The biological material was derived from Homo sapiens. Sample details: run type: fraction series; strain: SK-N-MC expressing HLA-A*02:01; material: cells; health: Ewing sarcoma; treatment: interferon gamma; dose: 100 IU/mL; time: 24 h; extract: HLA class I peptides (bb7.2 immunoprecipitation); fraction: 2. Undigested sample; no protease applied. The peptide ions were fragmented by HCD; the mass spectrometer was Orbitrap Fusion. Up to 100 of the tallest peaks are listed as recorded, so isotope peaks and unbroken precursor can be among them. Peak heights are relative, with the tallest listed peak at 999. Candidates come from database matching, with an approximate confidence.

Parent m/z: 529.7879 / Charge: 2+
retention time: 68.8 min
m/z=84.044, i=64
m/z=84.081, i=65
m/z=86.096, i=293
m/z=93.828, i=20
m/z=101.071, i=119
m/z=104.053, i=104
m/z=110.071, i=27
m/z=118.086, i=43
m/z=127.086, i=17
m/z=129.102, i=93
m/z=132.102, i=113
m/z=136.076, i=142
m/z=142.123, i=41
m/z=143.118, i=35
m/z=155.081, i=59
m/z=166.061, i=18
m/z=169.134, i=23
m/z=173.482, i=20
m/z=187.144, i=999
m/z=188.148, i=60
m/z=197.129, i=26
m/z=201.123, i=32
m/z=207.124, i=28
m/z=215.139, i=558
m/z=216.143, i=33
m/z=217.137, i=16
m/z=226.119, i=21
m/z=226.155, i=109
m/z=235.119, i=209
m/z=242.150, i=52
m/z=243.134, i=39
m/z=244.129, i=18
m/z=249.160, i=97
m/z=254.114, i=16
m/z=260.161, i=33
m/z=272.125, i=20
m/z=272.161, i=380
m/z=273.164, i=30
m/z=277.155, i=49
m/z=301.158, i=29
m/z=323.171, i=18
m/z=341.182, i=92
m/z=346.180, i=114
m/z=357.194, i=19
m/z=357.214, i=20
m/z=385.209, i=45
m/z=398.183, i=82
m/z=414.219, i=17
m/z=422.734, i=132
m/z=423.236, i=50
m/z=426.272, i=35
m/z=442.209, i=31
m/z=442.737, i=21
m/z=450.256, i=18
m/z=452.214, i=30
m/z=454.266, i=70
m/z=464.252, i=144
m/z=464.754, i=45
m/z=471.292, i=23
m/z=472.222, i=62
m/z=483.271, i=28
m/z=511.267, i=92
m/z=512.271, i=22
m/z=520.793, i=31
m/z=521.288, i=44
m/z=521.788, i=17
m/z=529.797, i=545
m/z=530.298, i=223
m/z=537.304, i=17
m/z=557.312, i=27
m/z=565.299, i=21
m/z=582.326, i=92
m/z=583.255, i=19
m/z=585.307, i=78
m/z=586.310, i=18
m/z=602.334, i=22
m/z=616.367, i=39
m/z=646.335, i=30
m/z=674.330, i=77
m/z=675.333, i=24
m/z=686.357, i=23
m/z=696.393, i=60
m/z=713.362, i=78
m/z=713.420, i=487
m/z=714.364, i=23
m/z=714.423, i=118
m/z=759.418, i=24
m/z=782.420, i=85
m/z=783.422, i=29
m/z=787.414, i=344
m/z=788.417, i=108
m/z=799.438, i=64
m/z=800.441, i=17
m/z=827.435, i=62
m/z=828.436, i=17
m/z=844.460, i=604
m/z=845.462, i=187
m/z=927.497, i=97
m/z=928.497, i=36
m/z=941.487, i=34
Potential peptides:
- YLPHYIPGV, very strong
Mods: none
Mass error: +1.5 ppm
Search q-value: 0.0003
Protein's organism: Homo sapiens
Precursor neutral mass: 1057.561 Da
Identified fragments: 86.096 immonium L/I, 110.071 immonium H, 118.086 y1, 136.076 immonium Y, 249.160 a2, 272.161 y3, 273.164 y3 iso1, 277.155 b2, 385.209 b6-H2O(2+), 398.183 int. PHY, 442.737 b7(2+), 483.271 a4, 511.267 b4, 512.271 b4 iso1, 646.335 a5, 674.330 b5, 675.333 b5 iso1, 759.418 a6, 782.420 y7, 783.422 y7 iso1, 787.414 b6, 788.417 b6 iso1, 941.487 b8
Likely interfering peptide: TIMPKDIQL, 2+, precursor 529.80. Ions: 132.102 y1, 215.139 b2, 260.161 y2, 346.180 b3, 616.367 y5, 686.357 b6, 713.420 y6, 799.438 b7, 844.460 y7, 927.497 b8